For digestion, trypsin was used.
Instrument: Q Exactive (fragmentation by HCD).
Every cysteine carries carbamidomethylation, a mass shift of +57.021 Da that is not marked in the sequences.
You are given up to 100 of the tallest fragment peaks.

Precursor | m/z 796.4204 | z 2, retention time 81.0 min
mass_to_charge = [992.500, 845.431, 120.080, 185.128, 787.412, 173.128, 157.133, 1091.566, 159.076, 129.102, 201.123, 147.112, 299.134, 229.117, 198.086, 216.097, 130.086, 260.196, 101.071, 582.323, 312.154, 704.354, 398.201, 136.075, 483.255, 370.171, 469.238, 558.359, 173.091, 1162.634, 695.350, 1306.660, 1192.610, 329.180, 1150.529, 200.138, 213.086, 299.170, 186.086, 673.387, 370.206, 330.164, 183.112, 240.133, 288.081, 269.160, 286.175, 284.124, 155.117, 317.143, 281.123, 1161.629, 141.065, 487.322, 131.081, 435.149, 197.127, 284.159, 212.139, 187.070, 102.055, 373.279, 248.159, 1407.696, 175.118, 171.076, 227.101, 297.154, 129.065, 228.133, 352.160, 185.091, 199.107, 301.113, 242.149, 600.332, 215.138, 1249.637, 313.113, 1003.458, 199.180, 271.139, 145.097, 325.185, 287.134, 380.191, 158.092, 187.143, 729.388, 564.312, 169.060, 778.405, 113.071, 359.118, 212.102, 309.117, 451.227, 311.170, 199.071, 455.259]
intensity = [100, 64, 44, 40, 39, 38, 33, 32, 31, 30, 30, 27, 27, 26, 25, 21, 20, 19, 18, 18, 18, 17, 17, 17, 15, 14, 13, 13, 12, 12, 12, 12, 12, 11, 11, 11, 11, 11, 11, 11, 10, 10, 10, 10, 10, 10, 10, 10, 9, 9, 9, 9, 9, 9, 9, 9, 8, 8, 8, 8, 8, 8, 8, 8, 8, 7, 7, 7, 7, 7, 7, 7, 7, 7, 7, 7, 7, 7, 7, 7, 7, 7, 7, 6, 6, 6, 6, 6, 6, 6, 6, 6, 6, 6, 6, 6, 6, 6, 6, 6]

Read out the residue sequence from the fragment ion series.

The precursor ion (m/z 796.4204, charge 2+) has a neutral mass of 1590.826 Da.

We read the y series from the C-terminus, starting from water plus a proton (19.018):
y1 147.112: +128.094 = K
y2 260.196: +113.084 = L/I
y3 373.279: +113.083 = L/I
y4 487.322: +114.043 = N
y5 558.359: +71.037 = A
y6 673.387: +115.028 = D
y8 845.431: +172.044 = maybe D + G; order not shown
y9 992.500: +147.069 = F
y10 1091.566: +99.066 = V
y11 1192.610: +101.044 = T
y12 1249.637: +57.027 = G
y13 1306.660: +57.023 = G
y14 1407.696: +101.036 = T
Last y ion to MH+: 184.14 = maybe A + L/I; order not shown

b series (read from the N-terminus; start 1.007, a proton):
b2 185.128: +184.121 = maybe A + L/I; order not shown
b3 286.175: +101.047 = T
b ion 600.332: +314.157 = maybe K + W, or Q + W; order not shown

Combined: <184.121>TGGTVF<172.044>DANLLK. These steps give only the mass of each gap. L stands for leucine or isoleucine, which have the same mass.

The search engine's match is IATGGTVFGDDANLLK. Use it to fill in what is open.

184.121 Da is IA, whose residues add up to 184.121.
172.044 Da is GD, whose residues add up to 172.048.
Calculated mass 1590.825 Da; observed 1590.826 Da.

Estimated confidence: very strong
Labelled peaks:
| m/z | ion |
|---|---|
| 147.112 | y1 |
| 260.196 | y2 |
| 373.279 | y3 |
| 487.322 | y4 |
| 558.359 | y5 |
| 673.387 | y6 |
| 845.431 | y8 |
| 992.500 | y9 |
| 1091.566 | y10 |
| 1192.610 | y11 |
| 1249.637 | y12 |
| 1306.660 | y13 |
| 1407.696 | y14 |
| 704.354 | y14^2 |
| 185.128 | b2 |
| 286.175 | b3 |
| 600.332 | b7 |
| 129.102 | y1-H2O |
| 130.086 | y1-NH3 |
| 695.350 | y14-H2O^2 |
| 325.185 | b4-H2O |
| 483.255 | b6-H2O |
| 582.323 | b7-H2O |
| 729.388 | b8-H2O |
| 157.133 | a2 |
| 787.412 | precursor-H2O^2 |
| 131.081 | int(TG-CO) |
| 141.065 | int(TG-H2O) |
| 145.097 | int(AT-CO) |
| 158.092 | int(AN-CO) |
| 159.076 | int(TG) |
| 173.091 | int(AT) |
| 173.128 | int(TV-CO) |
| 183.112 | int(TV-H2O) |
| 186.086 | int(AN) |
| 187.070 | int(DA) |
| 198.086 | int(TGG-H2O) |
| 200.138 | int(NL-CO) |
| 201.123 | int(TV) |
| 216.097 | int(TGG) |
| 228.133 | int(NL) |
| 287.134 | int(ATGG) |
| 288.081 | int(GDD) |
| 299.170 | int(ANL) |
| 301.113 | int(DAN) |
| 317.143 | int(TGGT) |
| 359.118 | int(GDDA) |
| 435.149 | int(FGDD) |
| 120.080 | imm. F |